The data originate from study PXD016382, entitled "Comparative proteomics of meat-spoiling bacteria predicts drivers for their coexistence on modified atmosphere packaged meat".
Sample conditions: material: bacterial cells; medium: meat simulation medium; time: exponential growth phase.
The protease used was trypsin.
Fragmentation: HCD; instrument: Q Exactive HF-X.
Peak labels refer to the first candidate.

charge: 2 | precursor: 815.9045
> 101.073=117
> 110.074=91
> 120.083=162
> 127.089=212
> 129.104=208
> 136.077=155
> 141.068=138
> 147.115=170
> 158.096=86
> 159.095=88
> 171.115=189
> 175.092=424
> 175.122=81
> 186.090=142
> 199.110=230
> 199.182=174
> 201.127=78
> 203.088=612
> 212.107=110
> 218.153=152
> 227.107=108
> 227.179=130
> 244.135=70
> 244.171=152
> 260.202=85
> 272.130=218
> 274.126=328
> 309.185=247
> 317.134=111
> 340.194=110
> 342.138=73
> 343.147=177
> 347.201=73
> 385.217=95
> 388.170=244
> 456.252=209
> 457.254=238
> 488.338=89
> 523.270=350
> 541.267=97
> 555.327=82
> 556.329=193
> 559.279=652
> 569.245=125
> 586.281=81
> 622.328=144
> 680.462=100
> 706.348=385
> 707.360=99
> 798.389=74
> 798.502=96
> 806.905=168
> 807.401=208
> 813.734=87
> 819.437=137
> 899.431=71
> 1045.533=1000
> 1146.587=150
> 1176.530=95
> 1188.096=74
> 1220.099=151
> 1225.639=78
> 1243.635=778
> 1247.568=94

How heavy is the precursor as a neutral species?
Neutral mass = 2 × (m/z − 1.00728) = 1629.794 Da.

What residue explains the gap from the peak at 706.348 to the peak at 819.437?
A gap of 113.089 fits leucine or isoleucine (L/I), residue mass 113.084.

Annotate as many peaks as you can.
120.083 imm. F
129.104 y1-H2O
147.115 y1
158.096 int. AN-CO
171.115 int. PT-CO
175.092 a2
186.090 int. AN
199.110 int. PT
201.127 y2-NH3
203.088 b2
212.107 int. NP
218.153 y2
227.107 int. PE
274.126 b3
317.134 int. MAN
340.194 int. PEI
347.201 y3
388.170 b4
523.270 y9++
541.267 y5-H2O
559.279 y5
569.245 b6-NH3
622.328 y11++
706.348 y6
806.905 p-H2O++
807.401 p-H2O++ isotope
819.437 y7
1045.533 y9
1146.587 y10
1243.635 y11

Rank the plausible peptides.
AMANPTPEIFPDEAK
ID confidence: 0.99

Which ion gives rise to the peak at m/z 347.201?
Assignment for m/z 347.201: y3, i.e. the last 3 residues (EAK), charge 1+.